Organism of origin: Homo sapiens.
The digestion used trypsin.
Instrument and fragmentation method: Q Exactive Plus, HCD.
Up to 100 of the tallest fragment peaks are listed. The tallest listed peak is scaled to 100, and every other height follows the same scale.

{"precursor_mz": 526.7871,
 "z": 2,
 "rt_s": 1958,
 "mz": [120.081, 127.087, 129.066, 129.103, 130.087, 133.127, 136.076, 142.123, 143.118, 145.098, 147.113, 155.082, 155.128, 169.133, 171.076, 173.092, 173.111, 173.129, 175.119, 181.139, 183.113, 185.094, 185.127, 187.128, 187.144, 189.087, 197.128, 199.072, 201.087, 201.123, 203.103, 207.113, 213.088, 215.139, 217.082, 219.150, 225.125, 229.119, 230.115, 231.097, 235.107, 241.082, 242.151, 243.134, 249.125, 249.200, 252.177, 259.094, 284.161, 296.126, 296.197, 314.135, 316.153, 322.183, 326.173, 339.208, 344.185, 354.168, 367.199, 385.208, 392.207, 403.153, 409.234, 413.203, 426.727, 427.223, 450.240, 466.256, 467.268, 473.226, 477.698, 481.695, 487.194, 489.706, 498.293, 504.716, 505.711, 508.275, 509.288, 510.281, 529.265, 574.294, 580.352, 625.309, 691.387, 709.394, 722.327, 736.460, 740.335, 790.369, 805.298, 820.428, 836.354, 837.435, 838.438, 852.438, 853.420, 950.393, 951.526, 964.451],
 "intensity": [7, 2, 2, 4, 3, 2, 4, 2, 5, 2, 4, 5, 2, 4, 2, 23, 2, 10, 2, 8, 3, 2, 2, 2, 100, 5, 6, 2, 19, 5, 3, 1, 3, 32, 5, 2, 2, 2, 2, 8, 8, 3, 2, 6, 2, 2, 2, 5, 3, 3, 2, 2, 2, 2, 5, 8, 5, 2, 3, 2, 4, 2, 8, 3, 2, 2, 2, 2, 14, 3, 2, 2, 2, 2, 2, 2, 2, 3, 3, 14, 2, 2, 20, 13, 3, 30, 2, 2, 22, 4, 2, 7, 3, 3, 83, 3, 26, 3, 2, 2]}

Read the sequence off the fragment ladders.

Precursor m/z 526.7871, charge 2+, neutral mass 1051.560 Da.

y series from the C-terminal end, starting value H2O + H+ (19.018):
y1 181.139: +162.121 = R(+6.02)
y2 252.177: +71.038 = A
y3 339.208: +87.031 = S
y4 467.268: +128.060 = Q
y5 580.352: +113.084 = L/I
y6 709.394: +129.042 = E
y7 838.438: +129.044 = E
y8 951.526: +113.088 = L/I
From the last y ion up to MH+: 101.04 = T

From a start of one proton (1.007), the b ions read from the N-terminal end:
b2 215.139: +214.132 = a gap that may be L/I + T (this step gives no order)
b3 344.185: +129.046 = E
b4 473.226: +129.041 = E

The match is the peptide TLEELQSAR(+6). Its calculated mass is 1051.561 Da. The masses do not tell L from I, so that choice is not read from the ladders.

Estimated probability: 0.99
Annotated peaks: 181.14 = y1; 187.14 = a2; 197.13 = b2-H2O; 215.14 = b2; 225.13 = int. LE-H2O; 231.10 = int. EE-CO; 241.08 = int. EE-H2O; 242.15 = int. LQ; 243.13 = int. LE; 252.18 = y2; 259.09 = int. EE; 322.18 = y3-NH3; 326.17 = b3-H2O; 339.21 = y3; 344.19 = b3; 450.24 = y4-NH3; 467.27 = y4; 473.23 = b4; 580.35 = y5; 691.39 = y6-H2O; 709.39 = y6; 820.43 = y7-H2O; 838.44 = y7; 951.53 = y8